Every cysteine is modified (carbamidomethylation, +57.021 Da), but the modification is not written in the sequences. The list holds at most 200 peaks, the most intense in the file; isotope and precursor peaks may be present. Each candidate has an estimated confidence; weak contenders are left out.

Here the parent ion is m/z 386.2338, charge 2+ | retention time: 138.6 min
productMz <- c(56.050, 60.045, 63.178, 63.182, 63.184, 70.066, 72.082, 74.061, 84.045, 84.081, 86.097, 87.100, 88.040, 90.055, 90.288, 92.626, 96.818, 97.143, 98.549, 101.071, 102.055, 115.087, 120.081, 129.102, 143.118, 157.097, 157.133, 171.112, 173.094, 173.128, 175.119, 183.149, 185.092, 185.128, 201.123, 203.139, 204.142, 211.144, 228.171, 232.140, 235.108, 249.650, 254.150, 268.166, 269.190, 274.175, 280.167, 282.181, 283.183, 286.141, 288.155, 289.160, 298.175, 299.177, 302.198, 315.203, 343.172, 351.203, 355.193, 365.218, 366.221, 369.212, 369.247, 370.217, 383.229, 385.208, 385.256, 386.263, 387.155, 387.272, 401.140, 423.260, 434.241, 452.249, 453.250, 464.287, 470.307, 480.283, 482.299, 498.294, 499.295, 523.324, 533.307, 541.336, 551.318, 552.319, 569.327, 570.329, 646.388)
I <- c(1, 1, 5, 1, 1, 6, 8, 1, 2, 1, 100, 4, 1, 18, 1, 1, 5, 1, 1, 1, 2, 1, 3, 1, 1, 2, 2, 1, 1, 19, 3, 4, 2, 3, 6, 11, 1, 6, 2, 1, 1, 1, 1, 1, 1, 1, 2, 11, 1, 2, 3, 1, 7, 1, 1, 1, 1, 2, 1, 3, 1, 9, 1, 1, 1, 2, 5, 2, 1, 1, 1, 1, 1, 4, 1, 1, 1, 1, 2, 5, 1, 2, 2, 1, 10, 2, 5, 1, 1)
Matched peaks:
  90.055 y1 +A
  203.139 y2 +L
  274.175 y3 +A
  201.123 b2 +TV
  288.155 b3 +S
  498.294 b5 +PL
  569.327 b6 +A
  185.128 y2-H2O
  369.247 y4-H2O
  480.283 b5-H2O
  551.318 b6-H2O
  74.061 a1
  173.128 a2
  541.336 a6
  157.097 internal SP-CO
  183.149 internal PL-CO
  185.092 internal SP
  211.144 internal PL
  280.167 internal SPL-H2O
  282.181 internal PLA
  298.175 internal SPL
  369.212 internal SPLA
  60.045 S immonium
  70.066 P immonium
  72.082 V immonium
  86.097 L/I immonium
  87.100 L/I immonium iso1
  204.142 y2 iso1
  283.183 internal PLA iso1
  289.160 b3 iso1
  299.177 internal SPL iso1
  370.217 internal SPLA iso1
  499.295 b5 iso1
  552.319 b6-H2O iso1
  570.329 b6 iso1
Possible peptides: {"TVSPLALA": 0.98}
Modifications: none; Theoretical neutral mass: 770.4538 Da; Bond coverage: 5 of 7; Residues the ladder does not order: T1-V2, P4-L5

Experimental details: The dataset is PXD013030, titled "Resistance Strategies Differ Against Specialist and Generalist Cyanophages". Sample details: organism: Synechococcus; treatment: cyanophage infection. For digestion, trypsin was used. The peptide ions were fragmented by HCD; the mass spectrometer was Q Exactive.